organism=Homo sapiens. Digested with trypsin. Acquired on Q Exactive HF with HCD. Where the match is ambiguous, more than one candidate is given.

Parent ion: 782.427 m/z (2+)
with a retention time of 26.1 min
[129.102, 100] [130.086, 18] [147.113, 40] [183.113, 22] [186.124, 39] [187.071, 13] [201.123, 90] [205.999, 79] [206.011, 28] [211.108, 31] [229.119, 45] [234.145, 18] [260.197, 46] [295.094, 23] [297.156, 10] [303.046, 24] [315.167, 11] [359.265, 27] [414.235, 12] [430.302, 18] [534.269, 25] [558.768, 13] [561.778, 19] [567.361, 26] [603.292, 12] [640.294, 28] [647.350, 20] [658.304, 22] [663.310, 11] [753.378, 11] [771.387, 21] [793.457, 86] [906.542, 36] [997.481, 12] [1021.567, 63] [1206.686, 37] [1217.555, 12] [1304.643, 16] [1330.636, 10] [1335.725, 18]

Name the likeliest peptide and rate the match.
EVEGKDLPEHAVLK
Reliability: 99%

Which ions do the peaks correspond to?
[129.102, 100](y1-H2O) [130.086, 18](y1-NH3) [147.113, 40](y1) [183.113, 22](?) [186.124, 39](internal GK) [187.071, 13](internal EG) [201.123, 90](a2) [205.999, 79](?) [206.011, 28](?) [211.108, 31](b2-H2O) [229.119, 45](b2) [234.145, 18](?) [260.197, 46](y2) [295.094, 23](?) [297.156, 10](internal EGK-H2O) [303.046, 24](?) [315.167, 11](internal EGK) [359.265, 27](y3) [414.235, 12](internal VEGK) [430.302, 18](y4) [534.269, 25](internal PEHAV) [558.768, 13](b10-H2O²⁺) [561.778, 19](?) [567.361, 26](y5) [603.292, 12](b11²⁺) [640.294, 28](b6-H2O) [647.350, 20](internal PEHAVL) [658.304, 22](b6) [663.310, 11](?) [753.378, 11](b7-H2O) [771.387, 21](b7) [793.457, 86](y7) [906.542, 36](y8) [997.481, 12](b9) [1021.567, 63](y9) [1206.686, 37](y11) [1217.555, 12](?) [1304.643, 16](b12) [1330.636, 10](?) [1335.725, 18](y12)

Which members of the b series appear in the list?
b2, b6, b7, b9, b11 and b12.

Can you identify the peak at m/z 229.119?
The peak at m/z 229.119 belongs to b2, i.e. the first 2 residues (EV), charge 1+.

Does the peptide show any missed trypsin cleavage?
1 missed: after K5.

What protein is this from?
Heterogeneous nuclear ribonucleoprotein U (HNRNPU, Q00839), residues 622 to 635.